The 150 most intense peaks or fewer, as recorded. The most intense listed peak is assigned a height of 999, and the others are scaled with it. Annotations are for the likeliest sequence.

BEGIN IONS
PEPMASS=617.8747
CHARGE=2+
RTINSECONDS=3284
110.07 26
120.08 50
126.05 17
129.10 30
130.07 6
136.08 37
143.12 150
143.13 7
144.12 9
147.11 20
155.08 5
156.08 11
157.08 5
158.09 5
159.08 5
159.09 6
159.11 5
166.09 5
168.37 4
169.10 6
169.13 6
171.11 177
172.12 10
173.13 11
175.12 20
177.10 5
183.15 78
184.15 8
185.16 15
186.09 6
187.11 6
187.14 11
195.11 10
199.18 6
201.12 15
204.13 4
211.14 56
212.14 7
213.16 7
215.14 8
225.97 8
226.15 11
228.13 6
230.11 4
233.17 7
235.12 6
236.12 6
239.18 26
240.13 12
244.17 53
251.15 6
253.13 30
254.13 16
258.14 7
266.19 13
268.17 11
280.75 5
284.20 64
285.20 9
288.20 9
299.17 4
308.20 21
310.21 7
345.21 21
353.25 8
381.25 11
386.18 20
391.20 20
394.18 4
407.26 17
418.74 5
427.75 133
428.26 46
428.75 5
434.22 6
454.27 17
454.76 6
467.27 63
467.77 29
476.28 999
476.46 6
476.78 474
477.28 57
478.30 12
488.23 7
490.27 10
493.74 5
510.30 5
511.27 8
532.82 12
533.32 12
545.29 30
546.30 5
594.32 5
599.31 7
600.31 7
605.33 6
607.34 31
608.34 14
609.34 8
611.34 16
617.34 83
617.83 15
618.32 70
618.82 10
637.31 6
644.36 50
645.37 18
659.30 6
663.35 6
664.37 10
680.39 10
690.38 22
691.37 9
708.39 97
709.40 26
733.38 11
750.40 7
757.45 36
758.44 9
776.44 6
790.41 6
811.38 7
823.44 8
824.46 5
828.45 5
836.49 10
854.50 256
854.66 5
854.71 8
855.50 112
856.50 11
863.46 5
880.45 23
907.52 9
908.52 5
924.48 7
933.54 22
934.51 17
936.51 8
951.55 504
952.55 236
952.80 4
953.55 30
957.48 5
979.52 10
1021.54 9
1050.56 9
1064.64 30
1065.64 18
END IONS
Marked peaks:
147.11  y1
244.17  y2
345.21  y3
545.29  y5
644.36  y6
757.45  y7
854.50  y8
427.75  y8 2+
951.55  y9
476.28  y9 2+
1064.64  y10
532.82  y10 2+
171.11  b2
284.20  b3
381.25  b4
478.30  b5
129.10  y1-H2O
226.15  y2-H2O
836.49  y8-H2O
418.74  y8-H2O 2+
933.54  y9-H2O
467.27  y9-H2O 2+
266.19  b3-H2O
143.12  a2
353.25  a4
183.15  int LP-CO
185.16  int IV-CO
195.11  int PP
211.14  int LP
213.16  int IV
308.20  int LPP
310.21  int PIV
407.26  int PPIV
607.34  int PPIVAE
611.34  int PIVAET
144.12  a2 13C
172.12  b2 13C
184.15  int LP-CO 13C
285.20  b3 13C
428.26  y8 2+ 13C
428.75  y8 2+ 13C2
467.77  y9-H2O 2+ 13C
476.78  y9 2+ 13C
477.28  y9 2+ 13C2
533.32  y10 2+ 13C
546.30  y5 13C
645.37  y6 13C
855.50  y8 13C
952.55  y9 13C
953.55  y9 13C2
1065.64  y10 13C
Assignment: GILPPIVAETPK
Confidence: 99%
Modifications: none; Mass error: +1.3 ppm; Intensity explained: 77%; Bond coverage: 9 of 11; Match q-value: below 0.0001

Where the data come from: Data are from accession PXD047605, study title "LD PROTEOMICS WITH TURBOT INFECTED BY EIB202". The sample was prepared from Scophthalmus maximus. Experimental condition: material: liver lipid droplets; time: 48 hours post-injection; treatment: PBS injection (control). Digestion enzyme: trypsin. The instrument in this experiment was Q Exactive HF; ions were fragmented by HCD.